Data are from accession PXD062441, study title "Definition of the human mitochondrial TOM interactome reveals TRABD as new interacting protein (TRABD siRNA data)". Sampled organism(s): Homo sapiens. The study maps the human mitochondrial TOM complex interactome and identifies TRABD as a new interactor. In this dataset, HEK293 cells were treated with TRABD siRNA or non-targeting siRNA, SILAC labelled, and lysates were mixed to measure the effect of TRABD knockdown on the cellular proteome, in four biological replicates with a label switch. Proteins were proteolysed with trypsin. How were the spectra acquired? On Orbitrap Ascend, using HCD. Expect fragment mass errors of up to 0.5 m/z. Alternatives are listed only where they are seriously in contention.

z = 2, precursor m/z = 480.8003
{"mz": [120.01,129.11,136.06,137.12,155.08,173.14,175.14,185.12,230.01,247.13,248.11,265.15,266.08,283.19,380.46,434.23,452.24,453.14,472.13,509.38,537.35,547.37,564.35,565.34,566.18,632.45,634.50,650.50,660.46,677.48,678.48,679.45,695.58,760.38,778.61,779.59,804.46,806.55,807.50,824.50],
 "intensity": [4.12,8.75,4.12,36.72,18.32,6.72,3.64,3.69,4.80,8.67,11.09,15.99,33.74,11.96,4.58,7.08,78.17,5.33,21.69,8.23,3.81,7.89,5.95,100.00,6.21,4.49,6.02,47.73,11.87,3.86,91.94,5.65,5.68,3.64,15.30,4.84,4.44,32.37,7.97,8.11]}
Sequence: R(+10.01)AVDLIQK(+8.01), probability 0.99
Modifications: a heavy SILAC label on R1 and a heavy SILAC label on K8; Monoisotopic mass: 959.5883 Da; Precursor error: -2.3 ppm; Share of listed intensity explained: 70%; Bond coverage: 4 of 7; Protein match: Flap endonuclease 1 (FEN1, P39748); Organism: Homo sapiens
Identified fragments:
y(1) +K(+8.01)	155.08
y(2) +Q	283.19
y(4) +LI	509.38
b(4)	452.24
b(5) +L	565.34
b(6) +I	678.48
b(7) +Q	806.55
y(1)-18	137.12
y(2)-18	265.15
b(4)-18	434.23
b(5)-18	547.37
b(6)-18	660.46
a(5)	537.35
precursor-18(2+)	472.13
b(4) 13C	453.14
b(5) 13C	566.18
b(6) 13C	679.45
b(7) 13C	807.50